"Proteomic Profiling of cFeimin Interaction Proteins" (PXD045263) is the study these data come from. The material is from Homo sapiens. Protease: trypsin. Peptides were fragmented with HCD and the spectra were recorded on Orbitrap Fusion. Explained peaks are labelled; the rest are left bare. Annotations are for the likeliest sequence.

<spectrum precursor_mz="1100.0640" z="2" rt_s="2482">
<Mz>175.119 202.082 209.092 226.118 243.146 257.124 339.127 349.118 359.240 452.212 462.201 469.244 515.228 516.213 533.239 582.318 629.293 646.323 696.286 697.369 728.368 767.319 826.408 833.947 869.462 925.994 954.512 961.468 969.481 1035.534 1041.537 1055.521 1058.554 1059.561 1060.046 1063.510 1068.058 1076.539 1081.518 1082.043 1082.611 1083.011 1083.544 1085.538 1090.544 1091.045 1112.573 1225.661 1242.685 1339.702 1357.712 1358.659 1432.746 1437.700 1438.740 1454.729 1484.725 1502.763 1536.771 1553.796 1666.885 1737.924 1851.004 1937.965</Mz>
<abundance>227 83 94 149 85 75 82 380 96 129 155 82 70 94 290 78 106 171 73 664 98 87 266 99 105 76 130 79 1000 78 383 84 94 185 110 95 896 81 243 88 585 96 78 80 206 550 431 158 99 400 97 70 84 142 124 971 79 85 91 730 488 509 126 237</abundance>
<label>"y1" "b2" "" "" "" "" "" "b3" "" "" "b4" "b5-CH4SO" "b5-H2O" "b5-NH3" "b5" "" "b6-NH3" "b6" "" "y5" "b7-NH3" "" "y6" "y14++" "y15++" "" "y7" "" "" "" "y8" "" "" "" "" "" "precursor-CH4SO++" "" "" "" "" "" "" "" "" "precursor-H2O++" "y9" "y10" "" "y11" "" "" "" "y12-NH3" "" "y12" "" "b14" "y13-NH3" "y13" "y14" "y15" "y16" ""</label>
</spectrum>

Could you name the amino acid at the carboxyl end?
Arginine, R.

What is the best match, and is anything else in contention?
NSM[Oxidation]IALVDNLASKEPYYVR
How sure: 0.99

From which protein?
Unconventional myosin-Id (MYO1D, O94832), residues 570 to 588.

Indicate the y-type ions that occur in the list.
y1, y5, y6, y7, y8, y9, y10, y11, y12, y13, y14, y15 and y16.

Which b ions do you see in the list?
b2, b3, b4, b5, b6 and b14.